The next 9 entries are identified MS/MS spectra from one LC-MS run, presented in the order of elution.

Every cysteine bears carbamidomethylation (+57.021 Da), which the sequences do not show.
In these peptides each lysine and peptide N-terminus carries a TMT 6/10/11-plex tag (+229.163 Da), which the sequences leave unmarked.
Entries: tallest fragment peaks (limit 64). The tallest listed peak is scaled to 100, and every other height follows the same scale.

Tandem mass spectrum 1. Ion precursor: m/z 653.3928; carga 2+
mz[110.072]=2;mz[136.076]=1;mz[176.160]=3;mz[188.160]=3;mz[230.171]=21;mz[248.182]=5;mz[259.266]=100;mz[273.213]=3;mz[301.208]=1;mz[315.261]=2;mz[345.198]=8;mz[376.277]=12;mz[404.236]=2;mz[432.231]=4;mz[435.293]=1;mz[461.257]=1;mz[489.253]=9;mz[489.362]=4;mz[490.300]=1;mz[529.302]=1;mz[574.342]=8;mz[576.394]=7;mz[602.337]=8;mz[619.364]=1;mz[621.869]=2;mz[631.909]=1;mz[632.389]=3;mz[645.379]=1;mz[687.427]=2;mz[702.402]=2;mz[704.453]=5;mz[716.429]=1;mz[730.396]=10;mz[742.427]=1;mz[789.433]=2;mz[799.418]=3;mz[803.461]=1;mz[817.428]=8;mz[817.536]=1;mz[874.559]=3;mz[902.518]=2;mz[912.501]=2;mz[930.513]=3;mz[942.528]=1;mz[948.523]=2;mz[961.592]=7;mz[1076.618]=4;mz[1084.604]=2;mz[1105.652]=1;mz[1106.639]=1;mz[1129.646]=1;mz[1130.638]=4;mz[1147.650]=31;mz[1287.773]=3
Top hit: DSGIQSLK - almost certain
What each peak is: whole tag = 230.171, b1 = 345.198, y1 = 376.277, a2 = 404.236, b2 = 432.231, a3 = 461.257, b3 = 489.253, y2 = 489.362, a4 = 574.342, y3 = 576.394, b4 = 602.337, y4-NH3 = 687.427, a5 = 702.402, y4 = 704.453, b5 = 730.396, a6 = 789.433, b6-H2O = 799.418, b6 = 817.428, y5 = 817.536, y6 = 874.559, a7 = 902.518, b7-H2O = 912.501, b7 = 930.513, y7 = 961.592

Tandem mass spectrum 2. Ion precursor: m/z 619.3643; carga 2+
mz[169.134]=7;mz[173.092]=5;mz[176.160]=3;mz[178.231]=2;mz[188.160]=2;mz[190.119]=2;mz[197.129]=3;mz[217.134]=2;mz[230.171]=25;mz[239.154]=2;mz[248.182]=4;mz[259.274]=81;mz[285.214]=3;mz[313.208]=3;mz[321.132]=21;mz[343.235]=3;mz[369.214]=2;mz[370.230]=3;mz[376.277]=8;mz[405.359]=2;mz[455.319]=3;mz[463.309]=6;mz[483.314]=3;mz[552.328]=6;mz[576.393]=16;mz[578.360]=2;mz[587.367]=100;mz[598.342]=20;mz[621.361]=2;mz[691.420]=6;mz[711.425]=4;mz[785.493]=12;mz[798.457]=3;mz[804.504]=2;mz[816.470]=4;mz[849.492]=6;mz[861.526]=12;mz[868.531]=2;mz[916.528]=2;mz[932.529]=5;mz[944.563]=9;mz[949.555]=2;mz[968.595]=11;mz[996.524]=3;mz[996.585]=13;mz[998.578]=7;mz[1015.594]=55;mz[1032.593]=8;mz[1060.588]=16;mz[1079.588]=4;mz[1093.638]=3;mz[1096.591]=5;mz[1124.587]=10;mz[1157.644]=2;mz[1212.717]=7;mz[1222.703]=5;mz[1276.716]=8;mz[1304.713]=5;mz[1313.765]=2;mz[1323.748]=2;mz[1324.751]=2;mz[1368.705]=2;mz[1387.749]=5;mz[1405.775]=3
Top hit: M[Oxidation]GLDLSK - highly likely
What each peak is: whole tag = 230.171, b2-CH4SO = 370.230, y1 = 376.277, y2 = 463.309, b3-CH4SO = 483.314, y3 = 576.393, precursor-CH4SO++ = 587.367, b4-CH4SO = 598.342, y4 = 691.420, b5-CH4SO = 711.425, b6-CH4SO = 798.457, y5 = 804.504, y6 = 861.526

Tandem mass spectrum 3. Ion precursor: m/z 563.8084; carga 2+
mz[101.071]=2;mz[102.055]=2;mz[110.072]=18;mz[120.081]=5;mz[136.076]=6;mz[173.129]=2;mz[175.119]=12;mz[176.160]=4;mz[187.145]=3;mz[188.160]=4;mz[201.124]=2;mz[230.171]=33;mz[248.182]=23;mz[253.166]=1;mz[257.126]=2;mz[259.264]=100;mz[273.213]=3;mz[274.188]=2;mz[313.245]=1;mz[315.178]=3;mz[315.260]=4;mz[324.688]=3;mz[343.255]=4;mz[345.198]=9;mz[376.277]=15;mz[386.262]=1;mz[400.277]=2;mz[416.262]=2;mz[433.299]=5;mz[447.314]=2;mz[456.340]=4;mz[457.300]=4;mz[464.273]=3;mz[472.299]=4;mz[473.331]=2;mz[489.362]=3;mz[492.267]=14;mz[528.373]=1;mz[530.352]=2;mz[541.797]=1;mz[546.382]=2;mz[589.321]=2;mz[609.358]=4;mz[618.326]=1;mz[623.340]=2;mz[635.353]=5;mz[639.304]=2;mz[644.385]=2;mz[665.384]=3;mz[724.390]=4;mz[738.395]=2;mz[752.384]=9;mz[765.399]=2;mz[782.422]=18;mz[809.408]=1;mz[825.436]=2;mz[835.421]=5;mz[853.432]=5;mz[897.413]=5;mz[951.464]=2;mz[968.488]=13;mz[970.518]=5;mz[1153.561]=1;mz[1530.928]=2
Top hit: DFPYTVR - almost certain
What each peak is: imm(F) = 120.081, imm(Y) = 136.076, y1 = 175.119, whole tag = 230.171, y2 = 274.188, b1 = 345.198, a2 = 464.273, b2 = 492.267, b3 = 589.321, y5-NH3 = 618.326, y5 = 635.353, a4 = 724.390, b4 = 752.384, y6-NH3 = 765.399, y6 = 782.422, a5 = 825.436, b5-H2O = 835.421, b5 = 853.432

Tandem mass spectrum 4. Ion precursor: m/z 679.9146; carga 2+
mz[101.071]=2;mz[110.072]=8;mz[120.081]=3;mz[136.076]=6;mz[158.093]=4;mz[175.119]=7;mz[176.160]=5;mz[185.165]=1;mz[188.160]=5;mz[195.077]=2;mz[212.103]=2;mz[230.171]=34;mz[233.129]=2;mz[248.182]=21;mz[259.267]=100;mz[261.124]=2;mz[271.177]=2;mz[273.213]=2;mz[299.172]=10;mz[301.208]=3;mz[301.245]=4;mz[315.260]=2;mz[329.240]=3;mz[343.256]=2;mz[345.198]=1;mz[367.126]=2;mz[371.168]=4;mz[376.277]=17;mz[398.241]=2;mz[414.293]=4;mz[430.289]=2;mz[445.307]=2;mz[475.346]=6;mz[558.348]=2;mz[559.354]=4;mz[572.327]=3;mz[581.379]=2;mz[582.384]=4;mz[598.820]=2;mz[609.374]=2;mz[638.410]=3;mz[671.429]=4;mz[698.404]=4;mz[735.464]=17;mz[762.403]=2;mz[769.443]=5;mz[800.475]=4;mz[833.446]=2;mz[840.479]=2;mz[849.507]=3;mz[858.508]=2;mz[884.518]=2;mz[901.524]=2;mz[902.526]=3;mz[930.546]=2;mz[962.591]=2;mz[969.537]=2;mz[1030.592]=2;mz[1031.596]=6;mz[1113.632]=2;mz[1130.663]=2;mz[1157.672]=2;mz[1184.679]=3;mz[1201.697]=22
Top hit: VTAGLETVAIR - highly likely
What each peak is: y1-NH3 = 158.093, y1 = 175.119, whole tag = 230.171, y2-NH3 = 271.177, a1 = 301.245, b1 = 329.240, b2 = 430.289, b4 = 558.348, y5 = 559.354, b5 = 671.429, b6 = 800.475, y8 = 858.508, b7 = 901.524, y10 = 1030.592

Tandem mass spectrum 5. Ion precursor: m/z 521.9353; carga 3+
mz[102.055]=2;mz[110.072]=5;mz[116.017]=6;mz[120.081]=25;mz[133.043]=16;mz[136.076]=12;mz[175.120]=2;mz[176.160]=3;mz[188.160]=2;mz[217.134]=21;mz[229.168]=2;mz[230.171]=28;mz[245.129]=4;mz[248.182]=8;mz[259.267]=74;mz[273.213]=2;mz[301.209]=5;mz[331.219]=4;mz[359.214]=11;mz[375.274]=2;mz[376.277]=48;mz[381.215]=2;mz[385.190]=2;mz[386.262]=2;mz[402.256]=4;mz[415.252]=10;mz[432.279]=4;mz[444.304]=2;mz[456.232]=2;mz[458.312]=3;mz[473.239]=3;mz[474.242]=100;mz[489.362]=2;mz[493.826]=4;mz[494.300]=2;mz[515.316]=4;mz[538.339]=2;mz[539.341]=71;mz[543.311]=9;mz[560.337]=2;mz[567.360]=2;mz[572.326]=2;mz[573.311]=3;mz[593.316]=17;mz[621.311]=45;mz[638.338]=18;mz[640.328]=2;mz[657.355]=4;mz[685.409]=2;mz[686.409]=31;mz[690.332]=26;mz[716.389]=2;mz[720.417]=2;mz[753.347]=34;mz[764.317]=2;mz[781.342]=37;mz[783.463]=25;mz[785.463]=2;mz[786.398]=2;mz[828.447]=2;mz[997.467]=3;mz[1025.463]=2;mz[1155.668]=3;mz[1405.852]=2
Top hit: EDFCPFYK - almost certain
What each peak is: imm(E) = 102.055, imm(F) = 120.081, imm(C(cam)) = 133.043, imm(Y) = 136.076, PF-CO internal = 217.134, whole tag = 230.171, PF internal = 245.129, a1 = 331.219, b1 = 359.214, y1 = 376.277, b2-H2O = 456.232, b2 = 474.242, y2 = 539.341, a3 = 593.316, b3 = 621.311, y3 = 686.409, a4 = 753.347, b4 = 781.342, y4 = 783.463, a6 = 997.467, b6 = 1025.463

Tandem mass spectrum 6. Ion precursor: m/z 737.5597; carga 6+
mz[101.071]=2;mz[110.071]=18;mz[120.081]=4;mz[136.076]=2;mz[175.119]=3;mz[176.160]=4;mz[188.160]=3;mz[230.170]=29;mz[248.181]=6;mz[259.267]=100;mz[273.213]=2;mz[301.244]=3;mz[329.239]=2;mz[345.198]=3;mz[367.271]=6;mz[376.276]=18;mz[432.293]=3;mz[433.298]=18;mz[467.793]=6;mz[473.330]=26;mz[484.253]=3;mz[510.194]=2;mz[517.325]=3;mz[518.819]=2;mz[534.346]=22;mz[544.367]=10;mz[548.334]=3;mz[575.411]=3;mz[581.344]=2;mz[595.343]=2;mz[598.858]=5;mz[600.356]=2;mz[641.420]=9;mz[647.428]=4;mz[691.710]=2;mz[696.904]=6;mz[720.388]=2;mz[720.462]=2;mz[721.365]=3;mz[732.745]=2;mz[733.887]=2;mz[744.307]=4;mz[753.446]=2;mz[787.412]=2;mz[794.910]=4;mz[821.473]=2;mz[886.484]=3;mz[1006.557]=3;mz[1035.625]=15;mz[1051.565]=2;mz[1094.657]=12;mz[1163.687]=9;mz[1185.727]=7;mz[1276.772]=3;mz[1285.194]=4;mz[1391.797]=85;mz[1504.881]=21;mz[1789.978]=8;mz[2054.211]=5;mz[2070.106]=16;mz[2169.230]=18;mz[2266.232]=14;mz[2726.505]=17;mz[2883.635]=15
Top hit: KYLGDQIDIHAGGQDLTFPHHENEIAQSEALTGK - highly likely
What each peak is: imm(Q) = 101.071, imm(H) = 110.071, imm(F) = 120.081, imm(Y) = 136.076, whole tag = 230.170, y1 = 376.276, b3++ = 432.293, y2 = 433.298, HENE internal = 510.194, y3-NH3 = 517.325, y3 = 534.346, y4 = 647.428, PHHENE internal = 744.307, b10++ = 821.473, b5 = 1035.625, b6 = 1163.687, b7 = 1276.772, b8 = 1391.797, b9 = 1504.881, b15 = 2070.106, b17-H2O = 2266.232

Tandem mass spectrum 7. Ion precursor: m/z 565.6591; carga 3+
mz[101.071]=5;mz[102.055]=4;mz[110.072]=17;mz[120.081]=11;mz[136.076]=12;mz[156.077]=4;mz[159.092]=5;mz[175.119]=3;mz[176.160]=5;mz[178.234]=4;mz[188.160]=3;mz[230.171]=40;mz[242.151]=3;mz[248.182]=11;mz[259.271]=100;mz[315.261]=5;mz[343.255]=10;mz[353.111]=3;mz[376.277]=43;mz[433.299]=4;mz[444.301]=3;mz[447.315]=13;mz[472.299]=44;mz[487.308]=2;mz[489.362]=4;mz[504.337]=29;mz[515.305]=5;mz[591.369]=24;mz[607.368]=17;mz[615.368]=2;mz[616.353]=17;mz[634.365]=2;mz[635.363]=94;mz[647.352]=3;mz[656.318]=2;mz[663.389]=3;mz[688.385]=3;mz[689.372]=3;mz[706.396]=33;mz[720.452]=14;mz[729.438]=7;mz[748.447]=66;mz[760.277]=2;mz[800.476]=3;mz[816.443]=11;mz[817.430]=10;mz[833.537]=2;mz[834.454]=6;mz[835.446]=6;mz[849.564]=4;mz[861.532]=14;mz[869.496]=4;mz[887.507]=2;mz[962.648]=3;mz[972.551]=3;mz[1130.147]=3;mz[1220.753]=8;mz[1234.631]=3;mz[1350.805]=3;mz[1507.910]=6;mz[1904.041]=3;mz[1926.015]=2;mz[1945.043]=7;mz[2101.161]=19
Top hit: IEYILQDSGAK - highly likely
What each peak is: imm(Q) = 101.071, imm(E) = 102.055, imm(Y) = 136.076, whole tag = 230.171, LQ internal = 242.151, a1 = 315.261, b1 = 343.255, y1 = 376.277, a2 = 444.301, y2 = 447.315, b2 = 472.299, y3-NH3 = 487.308, y3 = 504.337, y4 = 591.369, a3 = 607.368, b3 = 635.363, y5-H2O = 688.385, y5-NH3 = 689.372, y5 = 706.396, a4 = 720.452, b4 = 748.447, y6-H2O = 816.443, y6-NH3 = 817.430, a5 = 833.537, y6 = 834.454, b5 = 861.532

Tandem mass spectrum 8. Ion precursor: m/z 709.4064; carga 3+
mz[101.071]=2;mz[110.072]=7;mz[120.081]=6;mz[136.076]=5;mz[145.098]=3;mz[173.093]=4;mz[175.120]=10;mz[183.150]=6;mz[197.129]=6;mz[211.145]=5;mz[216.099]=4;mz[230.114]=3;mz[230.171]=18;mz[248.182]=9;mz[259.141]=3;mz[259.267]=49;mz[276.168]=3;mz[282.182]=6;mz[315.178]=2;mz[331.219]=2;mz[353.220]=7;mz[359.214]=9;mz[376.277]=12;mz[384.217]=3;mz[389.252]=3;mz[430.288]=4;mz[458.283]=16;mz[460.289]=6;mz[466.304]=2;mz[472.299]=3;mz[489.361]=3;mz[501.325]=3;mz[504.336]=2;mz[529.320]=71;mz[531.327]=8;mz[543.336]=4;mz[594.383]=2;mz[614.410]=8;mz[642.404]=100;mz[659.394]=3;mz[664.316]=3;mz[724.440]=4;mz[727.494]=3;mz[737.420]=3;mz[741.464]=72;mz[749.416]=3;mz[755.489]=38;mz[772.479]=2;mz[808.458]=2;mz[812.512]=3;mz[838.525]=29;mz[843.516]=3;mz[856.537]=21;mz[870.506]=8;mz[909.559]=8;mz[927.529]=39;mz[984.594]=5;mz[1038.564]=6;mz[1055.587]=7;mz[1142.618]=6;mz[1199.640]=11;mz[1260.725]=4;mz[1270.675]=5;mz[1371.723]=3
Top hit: EVAIITAGSQGEPLAALTR - almost certain
What each peak is: imm(Q) = 101.071, TA-CO internal = 145.098, TA internal = 173.093, y1 = 175.120, PL-CO internal = 183.150, PL internal = 211.145, SQ internal = 216.099, TAG internal = 230.114, whole tag = 230.171, y2-NH3 = 259.141, y2 = 276.168, PLA internal = 282.182, a1 = 331.219, PLAA internal = 353.220, b1 = 359.214, y3 = 389.252, a2 = 430.288, b2 = 458.283, y4 = 460.289, PLAAL internal = 466.304, a3 = 501.325, b3 = 529.320, y5 = 531.327, a4 = 614.410, b4 = 642.404, y7-NH3 = 724.440, a5 = 727.494, y7 = 741.464, b5 = 755.489, b6-H2O = 838.525, b6 = 856.537, y8 = 870.506, b7-H2O = 909.559, y9 = 927.529, b8 = 984.594, y10-NH3 = 1038.564, y10 = 1055.587, y11 = 1142.618, y12 = 1199.640, y13 = 1270.675, y14 = 1371.723

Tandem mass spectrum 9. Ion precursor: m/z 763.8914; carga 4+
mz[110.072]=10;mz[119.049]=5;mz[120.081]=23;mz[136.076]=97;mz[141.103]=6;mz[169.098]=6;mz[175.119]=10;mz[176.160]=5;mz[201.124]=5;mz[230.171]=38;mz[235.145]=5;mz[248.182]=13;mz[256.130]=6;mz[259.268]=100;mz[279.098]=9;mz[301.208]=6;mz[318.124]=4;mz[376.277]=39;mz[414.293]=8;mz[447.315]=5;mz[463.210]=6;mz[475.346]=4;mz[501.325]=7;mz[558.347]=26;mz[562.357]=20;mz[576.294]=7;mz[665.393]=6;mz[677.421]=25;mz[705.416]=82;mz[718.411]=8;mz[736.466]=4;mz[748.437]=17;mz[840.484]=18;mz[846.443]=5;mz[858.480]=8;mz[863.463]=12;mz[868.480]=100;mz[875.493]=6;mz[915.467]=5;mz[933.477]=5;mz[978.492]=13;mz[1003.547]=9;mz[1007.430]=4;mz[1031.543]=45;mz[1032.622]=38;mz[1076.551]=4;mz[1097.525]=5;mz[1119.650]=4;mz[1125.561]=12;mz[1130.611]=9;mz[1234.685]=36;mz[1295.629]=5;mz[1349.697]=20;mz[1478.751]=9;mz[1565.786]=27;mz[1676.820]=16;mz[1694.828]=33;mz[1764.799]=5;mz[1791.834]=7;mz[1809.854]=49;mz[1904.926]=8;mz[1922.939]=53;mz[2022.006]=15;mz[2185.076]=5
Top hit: ALSGFYYVLDESEDSDKVIQCR - almost certain
What each peak is: imm(F) = 120.081, imm(Y) = 136.076, y1 = 175.119, LS internal = 201.124, whole tag = 230.171, b1 = 301.208, y2-NH3 = 318.124, b2 = 414.293, y3 = 463.210, b3 = 501.325, b4 = 558.347, y4 = 576.294, a5 = 677.421, b5 = 705.416, a6 = 840.484, b6 = 868.480, a7 = 1003.547, b7 = 1031.543, y6 = 1032.622, b8 = 1130.611, y8 = 1234.685, y9 = 1349.697, y10 = 1478.751, y11 = 1565.786, y12-H2O = 1676.820, y12 = 1694.828, y13-H2O = 1791.834, y13 = 1809.854, y14-H2O = 1904.926, y14 = 1922.939, y15 = 2022.006, y16 = 2185.076

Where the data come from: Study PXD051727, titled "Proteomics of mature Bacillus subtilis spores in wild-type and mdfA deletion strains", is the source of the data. The sample material stems from Bacillus subtilis PY79. The study asks how metabolic differentiation during sporulation, which depends on the mdfA (yjbA) gene, affects the proteome of mature Bacillus subtilis spores. Wild-type and mdfA deletion spores were labelled with two TMT10plex tags (129C and 130N), combined, and split into eight high-pH reversed-phase fractions. Spores lysed in 8 M urea, reduced with TCEP, alkylated with chloroacetamide, digested with LysC and trypsin, C18 desalted, TMT10plex labelled, high-pH reversed-phase fractionated into 8 fractions; nano-UPLC C18 with Orbitrap Fusion Lumos HCD data-dependent acquisition. Recorded for this sample: strain: PY79; material: mature spores; extract: high pH reversed-phase peptide fraction; fraction: 4. Proteins were digested with trypsin.